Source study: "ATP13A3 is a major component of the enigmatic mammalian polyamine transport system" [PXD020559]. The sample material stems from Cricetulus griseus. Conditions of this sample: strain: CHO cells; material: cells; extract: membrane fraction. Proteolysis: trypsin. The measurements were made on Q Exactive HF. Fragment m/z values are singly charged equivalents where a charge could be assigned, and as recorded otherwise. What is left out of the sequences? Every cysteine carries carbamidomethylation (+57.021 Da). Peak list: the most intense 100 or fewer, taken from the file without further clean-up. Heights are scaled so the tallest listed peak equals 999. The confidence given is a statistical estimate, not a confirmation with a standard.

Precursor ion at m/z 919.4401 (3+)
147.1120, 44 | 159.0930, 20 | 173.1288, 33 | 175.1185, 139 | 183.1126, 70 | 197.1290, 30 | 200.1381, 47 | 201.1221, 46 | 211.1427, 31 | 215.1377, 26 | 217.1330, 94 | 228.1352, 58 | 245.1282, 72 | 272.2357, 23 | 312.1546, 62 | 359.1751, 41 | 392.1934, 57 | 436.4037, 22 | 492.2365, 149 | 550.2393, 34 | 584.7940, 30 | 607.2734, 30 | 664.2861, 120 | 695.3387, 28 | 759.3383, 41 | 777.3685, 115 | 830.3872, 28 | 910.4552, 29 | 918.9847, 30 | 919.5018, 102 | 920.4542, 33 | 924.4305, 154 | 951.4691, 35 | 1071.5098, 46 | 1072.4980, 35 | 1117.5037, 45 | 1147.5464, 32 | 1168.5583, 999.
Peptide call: VTEIDNSAESAINMLPFFLGDWMR
ID confidence: 0.99
Other candidates: none found
Modifications: none
Elemental formula: C123H186N30O38S2
Calculated mass: 2755.2986 Da
Precursor mass error: -0.0 ppm
Share of listed intensity explained: 83%
Protein match: Wolframin (Wfs1, G3GWD5)
Protein positions: 710-733
Measured neutral mass: 2755.298 Da
Order not fixed by the main ion series: V1-T2, E3-S7, E9-A11, I12-L15, W22-M23
Marked peaks: 175.1185 -> y1; 492.2365 -> y3; 607.2734 -> y4; 664.2861 -> y5; 777.3685 -> y6; 924.4305 -> y7; 1071.5098 -> y8; 1168.5583 -> y9; 584.7940 -> y9 2+; 201.1221 -> b2; 759.3383 -> b7; 830.3872 -> b8; 1117.5037 -> b11; 183.1126 -> b2-H2O; 312.1546 -> b3-H2O; 173.1288 -> a2; 200.1381 -> internal IN-CO; 211.1427 -> internal LP; 217.1330 -> internal PF-CO; 228.1352 -> internal IN; 245.1282 -> internal PF; 359.1751 -> internal INM; 392.1934 -> internal PFF; 159.0930 -> imm(W)